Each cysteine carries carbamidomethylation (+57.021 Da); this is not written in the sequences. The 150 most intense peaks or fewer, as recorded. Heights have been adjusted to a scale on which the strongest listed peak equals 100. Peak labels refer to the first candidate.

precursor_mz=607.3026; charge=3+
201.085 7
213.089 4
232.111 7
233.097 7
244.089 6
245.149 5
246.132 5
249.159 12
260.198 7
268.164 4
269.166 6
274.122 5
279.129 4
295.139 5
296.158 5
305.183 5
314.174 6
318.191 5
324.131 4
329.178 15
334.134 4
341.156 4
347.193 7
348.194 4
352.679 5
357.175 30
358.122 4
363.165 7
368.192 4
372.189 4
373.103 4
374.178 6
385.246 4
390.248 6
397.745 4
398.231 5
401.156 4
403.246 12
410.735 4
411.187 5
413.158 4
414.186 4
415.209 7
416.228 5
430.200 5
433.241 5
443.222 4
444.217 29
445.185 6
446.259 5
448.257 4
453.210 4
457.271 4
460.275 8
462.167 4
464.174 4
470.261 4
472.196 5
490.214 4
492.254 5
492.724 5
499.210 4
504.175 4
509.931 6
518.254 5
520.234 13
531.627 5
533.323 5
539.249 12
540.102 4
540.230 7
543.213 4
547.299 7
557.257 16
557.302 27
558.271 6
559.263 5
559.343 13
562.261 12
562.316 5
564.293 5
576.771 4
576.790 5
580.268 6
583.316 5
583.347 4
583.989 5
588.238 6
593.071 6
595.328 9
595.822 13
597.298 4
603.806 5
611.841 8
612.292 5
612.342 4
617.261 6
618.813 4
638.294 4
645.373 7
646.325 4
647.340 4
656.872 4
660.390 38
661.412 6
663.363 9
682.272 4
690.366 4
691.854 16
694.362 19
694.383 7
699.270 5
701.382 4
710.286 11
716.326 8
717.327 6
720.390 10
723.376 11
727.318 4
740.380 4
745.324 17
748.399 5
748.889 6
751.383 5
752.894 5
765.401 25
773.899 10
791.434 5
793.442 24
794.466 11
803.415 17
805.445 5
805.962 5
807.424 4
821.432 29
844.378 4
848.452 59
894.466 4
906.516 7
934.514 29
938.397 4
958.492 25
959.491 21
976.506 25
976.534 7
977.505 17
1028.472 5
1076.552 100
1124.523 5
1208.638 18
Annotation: 347.193 -> y3 +EAK, 460.275 -> y4 +L, 559.343 -> y5 +V, 660.390 -> y6 +T, 791.434 -> y7 +M, 848.452 -> y8 +G, 976.506 -> y9 +Q, 201.085 -> b2 +EA, 314.174 -> b3 +L, 557.257 -> b5 +QD, 745.324 -> b7 +MG, 844.378 -> b8 +V, 329.178 -> y3-H2O, 958.492 -> y9-H2O, 296.158 -> b3-H2O, 539.249 -> b5-H2O, 540.230 -> b5-NH3, 727.318 -> b7-H2O, 357.175 -> int. LQD, 959.491 -> y9-H2O isotope, 977.505 -> y9 isotope
Call: EALQDMGVQGMTVLEAK - near certain, 99%
Share of listed intensity explained: 26%
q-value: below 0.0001
Source protein: Nitrogen regulatory protein P-II (glnB, A0A0H3C8U4)
Species: Caulobacter vibrioides
Precursor neutral mass: 1818.886 Da
Stretches of unproven order: E1-A2, Q4-D5, M6-G7, E15-K17
Likely also present: FRVPYGTLLCVSDKPLHGEIK/4 at m/z 608.08, with 260.198 -> y2, 403.246 -> b3, 446.259 -> y4, 583.316 -> y5, 663.363 -> b5, 821.432 -> b7, 934.514 -> b8

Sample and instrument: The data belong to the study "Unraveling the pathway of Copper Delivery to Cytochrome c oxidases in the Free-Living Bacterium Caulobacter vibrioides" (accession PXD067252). Species: Caulobacter vibrioides NA1000. Digestion protease: trypsin. Acquired on timsTOF Pro.